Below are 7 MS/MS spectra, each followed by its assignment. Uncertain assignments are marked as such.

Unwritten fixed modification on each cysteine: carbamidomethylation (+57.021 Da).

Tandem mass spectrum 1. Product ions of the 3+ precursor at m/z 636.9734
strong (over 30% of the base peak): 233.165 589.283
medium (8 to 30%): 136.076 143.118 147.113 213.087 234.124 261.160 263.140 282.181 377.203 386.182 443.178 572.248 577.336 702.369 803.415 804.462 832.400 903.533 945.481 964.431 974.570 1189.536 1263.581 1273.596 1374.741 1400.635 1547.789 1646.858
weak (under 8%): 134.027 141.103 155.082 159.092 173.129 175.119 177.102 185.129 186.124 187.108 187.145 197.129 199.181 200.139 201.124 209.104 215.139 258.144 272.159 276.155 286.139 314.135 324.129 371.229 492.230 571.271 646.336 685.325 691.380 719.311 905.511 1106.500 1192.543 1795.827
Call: LFTFHADICTLPDTEK with an M+1 precursor (90%)
Ions assigned: 147.113 is y1 | 187.145 is TL-CO internal | 197.129 is TL-H2O internal | 209.104 is HA internal | 213.087 is PD internal | 215.139 is TL internal | 233.165 is a2 | 258.144 is y2-H2O | 261.160 is b2 | 276.155 is y2 | 286.139 is y5-H2O 2+ | 314.135 is PDT internal | 324.129 is HAD internal | 377.203 is y3 | 386.182 is TFH internal | 443.178 is PDTE internal | 492.230 is y4 | 571.271 is y5-H2O | 589.283 is y5 | 646.336 is b5 | 702.369 is y6 | 803.415 is y7 | 832.400 is b7 | 945.481 is b8

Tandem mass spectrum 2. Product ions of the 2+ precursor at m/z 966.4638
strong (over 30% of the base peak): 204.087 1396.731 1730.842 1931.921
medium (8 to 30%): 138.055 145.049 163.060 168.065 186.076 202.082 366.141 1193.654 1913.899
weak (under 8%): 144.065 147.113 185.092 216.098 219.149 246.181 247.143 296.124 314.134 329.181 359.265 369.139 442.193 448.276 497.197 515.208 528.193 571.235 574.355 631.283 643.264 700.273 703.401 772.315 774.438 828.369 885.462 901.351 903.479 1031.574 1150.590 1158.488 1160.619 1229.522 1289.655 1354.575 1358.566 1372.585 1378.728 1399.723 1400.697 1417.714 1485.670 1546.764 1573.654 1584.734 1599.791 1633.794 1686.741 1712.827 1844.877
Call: SNPSEQEEKEAESQLVK (99%)
Ions assigned: 147.113 is y1 | 202.082 is b2 | 246.181 is y2 | 296.124 is PSE-H2O internal | 314.134 is PSE internal | 329.181 is KEA internal | 359.265 is y3 | 369.139 is b4-NH3 | 442.193 is PSEQ internal | 497.197 is b5-H2O | 515.208 is b5 | 571.235 is b10-NH3 2+ | 574.355 is y5 | 643.264 is b6 | 700.273 is PSEQEE internal | 703.401 is y6 | 772.315 is b7 | 774.438 is y7 | 885.462 is y8-H2O | 901.351 is b8 | 903.479 is y8 | 1031.574 is y9 | 1158.488 is b10 | 1160.619 is y10 | 1229.522 is b11 | 1289.655 is y11 | 1358.566 is b12 | 1400.697 is y12-NH3 | 1417.714 is y12 | 1546.764 is y13 | 1573.654 is b14 | 1633.794 is y14 | 1686.741 is b15 | 1712.827 is y15-H2O | 1730.842 is y15 | 1844.877 is y16 | 1931.921 is precursor

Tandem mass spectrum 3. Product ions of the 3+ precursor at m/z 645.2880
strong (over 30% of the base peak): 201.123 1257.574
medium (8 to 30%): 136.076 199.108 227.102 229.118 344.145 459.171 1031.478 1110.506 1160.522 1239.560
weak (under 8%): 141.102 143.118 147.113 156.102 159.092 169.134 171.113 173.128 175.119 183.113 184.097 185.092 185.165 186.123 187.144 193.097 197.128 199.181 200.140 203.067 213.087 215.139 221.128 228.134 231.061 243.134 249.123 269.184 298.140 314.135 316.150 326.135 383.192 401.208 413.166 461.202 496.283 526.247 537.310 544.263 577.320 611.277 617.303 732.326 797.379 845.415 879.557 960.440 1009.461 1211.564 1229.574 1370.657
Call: no confident match

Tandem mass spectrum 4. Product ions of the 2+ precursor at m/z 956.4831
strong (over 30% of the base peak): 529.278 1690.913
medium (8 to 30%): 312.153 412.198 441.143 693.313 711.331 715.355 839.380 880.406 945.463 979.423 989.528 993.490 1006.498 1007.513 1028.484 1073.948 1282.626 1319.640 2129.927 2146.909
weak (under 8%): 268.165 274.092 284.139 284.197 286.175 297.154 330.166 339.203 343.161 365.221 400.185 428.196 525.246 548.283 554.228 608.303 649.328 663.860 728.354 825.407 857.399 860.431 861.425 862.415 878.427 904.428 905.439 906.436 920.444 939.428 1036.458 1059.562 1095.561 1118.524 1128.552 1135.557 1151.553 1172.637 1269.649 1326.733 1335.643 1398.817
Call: not identified

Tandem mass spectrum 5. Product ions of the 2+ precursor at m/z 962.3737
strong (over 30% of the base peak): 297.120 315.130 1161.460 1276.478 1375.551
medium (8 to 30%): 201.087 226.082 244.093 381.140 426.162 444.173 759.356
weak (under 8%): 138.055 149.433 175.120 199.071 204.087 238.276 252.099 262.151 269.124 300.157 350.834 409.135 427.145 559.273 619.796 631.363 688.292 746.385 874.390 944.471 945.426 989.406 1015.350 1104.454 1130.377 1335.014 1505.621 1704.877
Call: unknown

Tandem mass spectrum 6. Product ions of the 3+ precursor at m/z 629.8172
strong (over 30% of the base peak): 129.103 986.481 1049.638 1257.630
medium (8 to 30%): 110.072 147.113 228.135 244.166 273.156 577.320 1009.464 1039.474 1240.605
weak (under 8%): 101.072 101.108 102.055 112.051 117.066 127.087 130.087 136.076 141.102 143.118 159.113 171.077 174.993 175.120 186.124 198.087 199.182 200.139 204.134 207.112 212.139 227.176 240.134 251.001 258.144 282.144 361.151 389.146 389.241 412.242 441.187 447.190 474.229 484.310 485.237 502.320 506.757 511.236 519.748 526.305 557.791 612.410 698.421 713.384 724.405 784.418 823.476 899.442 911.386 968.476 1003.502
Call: no peptide assigned

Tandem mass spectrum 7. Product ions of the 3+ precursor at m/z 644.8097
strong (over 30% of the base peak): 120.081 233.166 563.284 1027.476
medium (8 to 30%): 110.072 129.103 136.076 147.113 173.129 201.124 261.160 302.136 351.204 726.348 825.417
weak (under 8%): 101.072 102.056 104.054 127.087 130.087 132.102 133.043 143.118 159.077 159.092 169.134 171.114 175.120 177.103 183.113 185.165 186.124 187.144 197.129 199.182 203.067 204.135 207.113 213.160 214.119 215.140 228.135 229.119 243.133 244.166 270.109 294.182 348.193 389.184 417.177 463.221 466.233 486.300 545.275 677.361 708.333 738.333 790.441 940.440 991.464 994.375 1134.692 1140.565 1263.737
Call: unassigned

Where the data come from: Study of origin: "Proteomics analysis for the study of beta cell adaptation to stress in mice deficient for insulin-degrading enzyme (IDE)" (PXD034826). This sample is of Mus musculus origin. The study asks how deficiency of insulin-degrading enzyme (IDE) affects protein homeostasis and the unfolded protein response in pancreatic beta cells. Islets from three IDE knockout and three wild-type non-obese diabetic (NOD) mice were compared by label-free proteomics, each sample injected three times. Protein cleavage by trypsin. Data were collected on timsTOF. Charge deconvolution was applied to those fragments whose charge was readable.